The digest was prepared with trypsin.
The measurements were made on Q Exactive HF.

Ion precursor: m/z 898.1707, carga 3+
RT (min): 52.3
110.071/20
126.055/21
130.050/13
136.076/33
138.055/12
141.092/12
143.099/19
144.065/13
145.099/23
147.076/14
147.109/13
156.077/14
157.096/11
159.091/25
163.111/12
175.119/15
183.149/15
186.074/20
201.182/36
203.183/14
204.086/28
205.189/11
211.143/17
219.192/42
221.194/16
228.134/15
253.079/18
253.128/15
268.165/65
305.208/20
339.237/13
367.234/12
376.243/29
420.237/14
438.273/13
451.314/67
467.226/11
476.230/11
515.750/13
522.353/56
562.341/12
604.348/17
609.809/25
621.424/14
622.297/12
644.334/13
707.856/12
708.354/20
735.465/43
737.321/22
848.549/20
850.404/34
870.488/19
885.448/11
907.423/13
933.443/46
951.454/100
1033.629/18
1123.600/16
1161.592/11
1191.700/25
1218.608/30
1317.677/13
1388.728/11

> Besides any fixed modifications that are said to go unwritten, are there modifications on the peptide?
Yes, modified as follows: an iTRAQ 8-plex tag on the N-terminus and an iTRAQ 8-plex tag on K21.

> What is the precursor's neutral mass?
2691.490 Da, found by subtracting 1.00728 from the m/z and multiplying the difference by 3.

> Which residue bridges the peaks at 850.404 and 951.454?
A residue mass of 101.048, that of threonine (T), matches the observed gap of 101.050.

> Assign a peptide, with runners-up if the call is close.
[iTRAQ8plex]-DSDDLTPLGVALGTGQINVAK[iTRAQ8plex]
Conf.: very strong

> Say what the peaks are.
int. GVA = 228.134 | int. PLG = 268.165 | int. PLGV = 367.234 | b1 = 420.237 | int. PLGVA = 438.273 | y1 = 451.314 | y2 = 522.353 | y3 = 621.424 | b3 = 622.297 | y4 = 735.465 | b4 = 737.321 | y5 = 848.549 | b5 = 850.404 | b6-H2O = 933.443 | b6 = 951.454 | y7 = 1033.629 | b8 = 1161.592 | y9 = 1191.700 | b9 = 1218.608 | b10 = 1317.677 | b11 = 1388.728